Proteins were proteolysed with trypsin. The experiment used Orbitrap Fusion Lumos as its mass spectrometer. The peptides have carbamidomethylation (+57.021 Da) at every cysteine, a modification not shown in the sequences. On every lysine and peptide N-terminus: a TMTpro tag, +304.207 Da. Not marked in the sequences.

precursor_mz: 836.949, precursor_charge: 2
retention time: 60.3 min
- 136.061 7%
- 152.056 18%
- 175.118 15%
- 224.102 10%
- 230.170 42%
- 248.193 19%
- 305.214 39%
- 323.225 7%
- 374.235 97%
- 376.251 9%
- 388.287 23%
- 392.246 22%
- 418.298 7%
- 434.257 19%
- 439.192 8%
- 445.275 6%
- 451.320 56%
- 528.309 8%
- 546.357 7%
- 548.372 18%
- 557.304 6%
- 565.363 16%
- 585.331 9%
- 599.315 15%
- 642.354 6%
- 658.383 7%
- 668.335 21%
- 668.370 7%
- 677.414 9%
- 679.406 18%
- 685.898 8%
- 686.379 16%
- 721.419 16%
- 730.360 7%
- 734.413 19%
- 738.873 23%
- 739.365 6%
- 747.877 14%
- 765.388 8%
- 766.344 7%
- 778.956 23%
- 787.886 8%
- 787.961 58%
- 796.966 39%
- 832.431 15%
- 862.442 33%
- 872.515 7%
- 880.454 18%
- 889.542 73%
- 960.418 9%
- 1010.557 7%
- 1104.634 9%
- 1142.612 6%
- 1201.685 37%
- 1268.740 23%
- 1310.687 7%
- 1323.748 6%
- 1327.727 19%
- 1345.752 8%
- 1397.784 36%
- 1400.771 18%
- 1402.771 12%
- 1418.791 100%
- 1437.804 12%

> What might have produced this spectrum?
S[Phospho]PGGTPLNNK (99%)

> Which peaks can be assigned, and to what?
451.32 y1 | 565.36 y2 | 679.41 y3 | 889.54 y5 | 445.28 y5(2+) | 1104.63 y8 | 1201.69 y9 | 872.52 y5-NH3 | 528.31 b3-H3PO4 | 585.33 b4-H3PO4 | 686.38 b5-H3PO4 | 766.34 b5-H2O | 1010.56 b8-H3PO4 | 787.96 precursor-H3PO4(2+) | 305.21 cleaved tag

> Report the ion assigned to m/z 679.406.
For m/z 679.406, the assignment is y3: the last 3 residues (NNK), charge 1+.

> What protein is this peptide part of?
Proline-rich protein 11 (Prr11, Q8BHE0), residues 315 to 324.

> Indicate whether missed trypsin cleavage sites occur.
Zero missed sites.